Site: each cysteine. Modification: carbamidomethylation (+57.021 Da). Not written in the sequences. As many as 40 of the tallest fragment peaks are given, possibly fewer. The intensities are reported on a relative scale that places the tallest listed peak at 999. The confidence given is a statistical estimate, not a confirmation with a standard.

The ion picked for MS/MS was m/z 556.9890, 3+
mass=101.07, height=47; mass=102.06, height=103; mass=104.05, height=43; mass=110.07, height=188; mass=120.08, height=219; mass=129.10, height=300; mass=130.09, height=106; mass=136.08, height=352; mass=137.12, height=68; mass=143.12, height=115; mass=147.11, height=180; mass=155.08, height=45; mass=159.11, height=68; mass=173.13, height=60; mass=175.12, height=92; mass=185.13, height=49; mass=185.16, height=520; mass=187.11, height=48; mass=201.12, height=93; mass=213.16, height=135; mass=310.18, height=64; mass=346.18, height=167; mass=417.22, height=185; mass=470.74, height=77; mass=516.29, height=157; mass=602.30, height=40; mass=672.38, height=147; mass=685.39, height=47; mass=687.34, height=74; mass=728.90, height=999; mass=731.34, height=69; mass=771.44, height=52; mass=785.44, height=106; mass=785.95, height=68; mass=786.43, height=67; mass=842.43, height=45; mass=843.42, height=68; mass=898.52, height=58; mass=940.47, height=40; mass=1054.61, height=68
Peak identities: 175.12 y1 +R, 346.18 y4 +GGG, 417.22 y5 +A, 516.29 y6 +V, 672.38 y8 +GV, 771.44 y9 +V, 685.39 y15(2+), 728.90 y16(2+) +S, 785.44 y17(2+) +I, 213.16 b2 +VI, 898.52 b9, 1054.61 b11 +VG, 185.16 a2, 173.13 int. IS-28, 201.12 int. IS
Leading candidate: VISSANRAVVGVVAGGGR (confidence 99%)
Modifications: none; Precursor mass error: +1.2 ppm; Explained intensity: 53%; Bonds covered: 10 of 17; Source protein: Large ribosomal subunit protein uL2 (RPL8, P62917); Protein positions: 157-174; Measured neutral mass: 1667.945 Da

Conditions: Organism of origin: Homo sapiens. Recorded for this sample: material: formalin-fixed paraffin-embedded tumor tissue; clinical group: diffuse large B-cell lymphoma; mixed: patient tumor and super-SILAC cell line standard; extract: tryptic peptides, strong anion exchange fractionation. Proteins were cut into peptides with trypsin. MS/MS fragmentation: HCD.